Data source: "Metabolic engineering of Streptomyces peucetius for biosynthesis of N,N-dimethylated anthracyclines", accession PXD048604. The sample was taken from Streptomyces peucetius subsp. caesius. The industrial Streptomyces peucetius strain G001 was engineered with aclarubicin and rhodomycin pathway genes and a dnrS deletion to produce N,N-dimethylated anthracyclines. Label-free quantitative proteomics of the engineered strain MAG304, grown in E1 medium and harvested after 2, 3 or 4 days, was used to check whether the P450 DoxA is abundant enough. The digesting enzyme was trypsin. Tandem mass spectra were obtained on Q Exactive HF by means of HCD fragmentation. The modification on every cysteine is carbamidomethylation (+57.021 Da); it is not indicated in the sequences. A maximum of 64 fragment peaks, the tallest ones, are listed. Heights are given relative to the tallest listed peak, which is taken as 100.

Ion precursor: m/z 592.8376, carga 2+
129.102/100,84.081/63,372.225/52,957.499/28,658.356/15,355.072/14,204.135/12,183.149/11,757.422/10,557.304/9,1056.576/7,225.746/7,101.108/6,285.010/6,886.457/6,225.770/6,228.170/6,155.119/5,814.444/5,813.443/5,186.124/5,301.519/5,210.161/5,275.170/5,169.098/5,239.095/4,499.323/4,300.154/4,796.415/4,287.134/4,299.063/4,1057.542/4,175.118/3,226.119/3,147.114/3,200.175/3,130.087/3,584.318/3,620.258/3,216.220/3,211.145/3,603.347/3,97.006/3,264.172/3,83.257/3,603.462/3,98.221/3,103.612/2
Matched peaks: 147.114 [y1], 204.135 [y2], 275.170 [y3], 372.225 [y4], 557.304 [y6], 658.356 [y7], 757.422 [y8], 886.457 [y9], 957.499 [y10], 1056.576 [y11], 228.170 [b2], 813.443 [b8], 129.102 [y1-H2O], 130.087 [y1-NH3], 186.124 [y2-H2O], 210.161 [b2-H2O], 211.145 [b2-NH3], 796.415 [b8-NH3], 101.108 [a1], 200.175 [a2], 584.318 [prec-NH3 2+], 226.119 [PAG internal], 287.134 [TGQ internal], 300.154 [VAE internal], 84.081 [imm(K-NH3)], 814.444 [b8 isotope]
Sequence: KVAEVTGQPAGK
Chance of being right: 0.99
Modified residues: none
Mass error: +3.8 ppm
Cleavages seen: 10 of 11
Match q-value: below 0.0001
Taxon: Streptomyces peucetius
Order not shown by the fragments: G7-Q8